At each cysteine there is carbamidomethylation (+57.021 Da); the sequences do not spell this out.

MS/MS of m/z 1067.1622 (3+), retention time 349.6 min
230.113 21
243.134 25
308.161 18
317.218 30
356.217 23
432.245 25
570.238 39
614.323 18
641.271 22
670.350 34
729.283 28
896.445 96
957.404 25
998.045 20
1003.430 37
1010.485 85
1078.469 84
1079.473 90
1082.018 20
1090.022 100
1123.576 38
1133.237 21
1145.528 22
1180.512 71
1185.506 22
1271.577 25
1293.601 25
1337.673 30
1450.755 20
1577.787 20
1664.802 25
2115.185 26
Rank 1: QTLEDAYAEPDNCLEIDVINPETHDLGK
Confidence: 90%
Competing matches: none found
Theoretical neutral mass: 3198.4663 Da
Error: -0.5 ppm
Residues whose order the peaks leave open: Q1-T2, L3-A6, Y7-E9, P10-E15, D17-V18, P21-E22, T23-H24, L26-K28
Annotation: y19²⁺ at 1090.022; y8 at 896.445; y9 at 1010.485; b5-NH3 at 570.238; y10 at 1123.576; b9-H2O at 1003.430; y6 at 670.350; y3 at 317.218; y12 at 1337.673; internal PDNCLE at 729.283; internal LE at 243.134; y22²⁺ at 1271.577; y4 at 432.245; internal LEI at 356.217; b6-NH3 at 641.271; y20-H2O²⁺ at 1145.528; b2 at 230.113; y13 at 1450.755

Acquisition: The sample under study is from Trichoplax sp. H2. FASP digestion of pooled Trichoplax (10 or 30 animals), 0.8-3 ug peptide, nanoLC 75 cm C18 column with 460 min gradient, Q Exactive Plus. Digestion of the proteins employed trypsin. Spectra were acquired by HCD fragmentation.